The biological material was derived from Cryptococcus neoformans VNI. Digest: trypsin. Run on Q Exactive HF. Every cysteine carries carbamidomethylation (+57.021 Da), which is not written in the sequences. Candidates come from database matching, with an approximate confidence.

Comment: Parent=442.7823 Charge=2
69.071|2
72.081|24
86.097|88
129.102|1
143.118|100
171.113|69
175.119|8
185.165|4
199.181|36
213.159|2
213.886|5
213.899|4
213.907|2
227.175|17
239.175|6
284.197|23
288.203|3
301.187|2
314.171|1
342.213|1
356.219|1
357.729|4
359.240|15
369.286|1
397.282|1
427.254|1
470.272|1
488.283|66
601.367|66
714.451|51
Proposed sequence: AVIIEALR (high, 99%)
Modified residues: none; Molecular formula: C40H73N11O11; Matched intensity: 97%; Backbone bonds with an ion: 6 of 7; Source protein: Large subunit ribosomal protein L10-like (CNAG_03739, J9VKV8); Taxon: Cryptococcus neoformans; Residues whose order the peaks leave open: A1-V2
Peak assignments:
69.071|2 [unassigned]
72.081|24 [imm(V)]
86.097|88 [imm(L/I)]
129.102|1 [unassigned]
143.118|100 [a2]
171.113|69 [b2]
175.119|8 [y1]
185.165|4 [internal VI-CO]
199.181|36 [internal II-CO]
213.159|2 [internal VI]
213.886|5 [unassigned]
213.899|4 [unassigned]
213.907|2 [unassigned]
227.175|17 [internal II]
239.175|6 [unassigned]
284.197|23 [b3]
288.203|3 [y2]
301.187|2 [y5 2+]
314.171|1 [internal IEA]
342.213|1 [y3-NH3]
356.219|1 [internal IIE]
357.729|4 [y6 2+]
359.240|15 [y3]
369.286|1 [a4]
397.282|1 [b4]
427.254|1 [internal IIEA]
470.272|1 [y4-H2O]
488.283|66 [y4]
601.367|66 [y5]
714.451|51 [y6]